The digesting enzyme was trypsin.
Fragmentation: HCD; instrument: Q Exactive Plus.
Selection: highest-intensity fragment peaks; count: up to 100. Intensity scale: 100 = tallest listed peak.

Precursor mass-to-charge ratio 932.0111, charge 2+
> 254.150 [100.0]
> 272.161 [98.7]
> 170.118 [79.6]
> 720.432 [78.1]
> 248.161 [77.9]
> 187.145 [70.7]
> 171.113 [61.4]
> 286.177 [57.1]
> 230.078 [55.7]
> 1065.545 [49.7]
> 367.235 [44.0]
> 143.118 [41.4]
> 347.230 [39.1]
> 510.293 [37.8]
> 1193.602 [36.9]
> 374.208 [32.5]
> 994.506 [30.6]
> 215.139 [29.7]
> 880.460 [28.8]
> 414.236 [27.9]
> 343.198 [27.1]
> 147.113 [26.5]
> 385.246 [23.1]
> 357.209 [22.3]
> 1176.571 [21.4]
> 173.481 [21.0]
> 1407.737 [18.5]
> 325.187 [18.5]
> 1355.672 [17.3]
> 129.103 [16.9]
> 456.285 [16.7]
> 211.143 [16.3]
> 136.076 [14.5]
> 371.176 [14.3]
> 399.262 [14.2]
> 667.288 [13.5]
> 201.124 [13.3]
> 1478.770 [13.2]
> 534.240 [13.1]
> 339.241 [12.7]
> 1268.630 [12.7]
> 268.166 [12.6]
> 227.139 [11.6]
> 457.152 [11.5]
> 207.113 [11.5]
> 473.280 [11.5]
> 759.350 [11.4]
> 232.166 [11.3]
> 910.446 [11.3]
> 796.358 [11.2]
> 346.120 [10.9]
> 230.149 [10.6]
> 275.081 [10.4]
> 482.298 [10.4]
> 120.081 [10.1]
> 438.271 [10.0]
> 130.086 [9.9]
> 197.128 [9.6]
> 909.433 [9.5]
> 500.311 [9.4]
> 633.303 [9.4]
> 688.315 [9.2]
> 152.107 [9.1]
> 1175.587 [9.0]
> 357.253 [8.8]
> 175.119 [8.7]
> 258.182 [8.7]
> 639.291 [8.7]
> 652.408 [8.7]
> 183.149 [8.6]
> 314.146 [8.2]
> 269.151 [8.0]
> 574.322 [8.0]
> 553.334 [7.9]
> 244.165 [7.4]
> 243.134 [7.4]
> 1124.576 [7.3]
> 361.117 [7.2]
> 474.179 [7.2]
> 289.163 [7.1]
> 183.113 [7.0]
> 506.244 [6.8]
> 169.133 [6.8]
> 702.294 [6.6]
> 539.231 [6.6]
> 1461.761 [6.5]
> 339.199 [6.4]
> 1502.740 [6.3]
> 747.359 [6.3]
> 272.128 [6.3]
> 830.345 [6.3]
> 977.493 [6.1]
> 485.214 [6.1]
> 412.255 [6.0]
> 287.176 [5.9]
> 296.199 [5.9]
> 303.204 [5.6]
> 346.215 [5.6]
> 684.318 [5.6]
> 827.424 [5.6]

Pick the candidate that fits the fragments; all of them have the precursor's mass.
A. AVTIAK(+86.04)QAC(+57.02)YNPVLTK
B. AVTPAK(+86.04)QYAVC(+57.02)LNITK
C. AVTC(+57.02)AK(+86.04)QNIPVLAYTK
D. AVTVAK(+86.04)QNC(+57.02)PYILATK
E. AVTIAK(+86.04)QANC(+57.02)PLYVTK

Answer: E
Looking at matched b and y ions, we get 12 for A, 5 for B, 4 for C, 4 for D and 15 for E.

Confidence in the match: 0.90
Ions assigned: 129.103 = y1-H2O, 130.086 = y1-NH3, 136.076 = imm. Y, 143.118 = a2, 147.113 = y1, 171.113 = b2, 183.113 = int. VT-H2O, 183.149 = int. PL-CO, 187.145 = int. TI-CO, 197.128 = int. TI-H2O, 201.124 = int. VT, 211.143 = int. PL, 215.139 = int. TI, 230.149 = y2-H2O, 244.165 = a3, 248.161 = y2, 254.150 = b3-H2O, 258.182 = int. AK(+86.04)-CO, 272.161 = b3, 275.081 = int. NC(+57.02), 286.177 = int. AK(+86.04), 314.146 = int. QAN, 343.198 = int. K(+86.04)Q, 346.120 = int. ANC(+57.02), 347.230 = y3, 357.253 = a4, 367.235 = b4-H2O, 371.176 = int. C(+57.02)PL, 374.208 = int. PLY, 385.246 = b4, 399.262 = int. IAK(+86.04), 414.236 = int. AK(+86.04)Q, 438.271 = b5-H2O, 456.285 = b5, 473.280 = int. PLYV, 474.179 = int. QANC(+57.02), 500.311 = int. TIAK(+86.04), 510.293 = y4, 534.240 = int. C(+57.02)PLY, 574.322 = int. PLYVT, 652.408 = b6-H2O, 720.432 = y6, 880.460 = y7, 994.506 = y8, 1065.545 = y9, 1175.587 = y10-H2O, 1176.571 = y10-NH3, 1193.602 = y10, 1407.737 = y11, 1478.770 = y12